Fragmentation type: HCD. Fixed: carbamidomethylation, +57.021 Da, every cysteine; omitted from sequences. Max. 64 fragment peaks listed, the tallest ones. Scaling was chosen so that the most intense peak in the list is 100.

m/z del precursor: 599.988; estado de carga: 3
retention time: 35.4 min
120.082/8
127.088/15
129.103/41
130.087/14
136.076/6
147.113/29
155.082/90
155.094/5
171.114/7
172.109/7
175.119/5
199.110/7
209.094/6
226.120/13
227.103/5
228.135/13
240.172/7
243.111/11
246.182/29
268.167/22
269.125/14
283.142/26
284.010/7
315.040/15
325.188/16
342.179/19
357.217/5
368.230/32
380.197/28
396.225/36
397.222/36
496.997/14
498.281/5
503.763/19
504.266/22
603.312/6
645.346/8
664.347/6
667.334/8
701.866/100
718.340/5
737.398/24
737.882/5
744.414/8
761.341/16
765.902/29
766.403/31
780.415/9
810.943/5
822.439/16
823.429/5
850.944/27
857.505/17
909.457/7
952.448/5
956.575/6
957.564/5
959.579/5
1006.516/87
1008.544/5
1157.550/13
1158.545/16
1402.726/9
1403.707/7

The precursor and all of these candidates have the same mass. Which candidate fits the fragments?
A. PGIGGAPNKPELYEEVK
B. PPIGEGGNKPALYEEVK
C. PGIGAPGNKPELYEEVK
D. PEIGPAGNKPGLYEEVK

(C)

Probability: 0.99
Fragment ions: y12++ 701.866, b2 155.082, y8 1006.516, y1-H2O 129.103, internal PGNK 397.222, b5 396.225, a5 368.230, y14++ isotope 766.403, y14++ 765.902, y2 246.182, y1 147.113, y16++ 850.944, internal GAPG 283.142, y4 504.266, b3 268.167, y8++ 503.763, y15++ 822.439, internal PELYEE 761.341, b4 325.188, a2 127.088, y1-NH3 130.087, internal PGN 269.125, internal GIG 228.135, internal GAP 226.120, y6 780.415, y12 1402.726, y5 667.334, internal GI 171.114, internal PE-CO 199.110, a3 240.172, y7 909.457, b8 664.347, Imm-Y 136.076, internal PE-H2O 209.094, internal PE 227.103, y3-H2O 357.217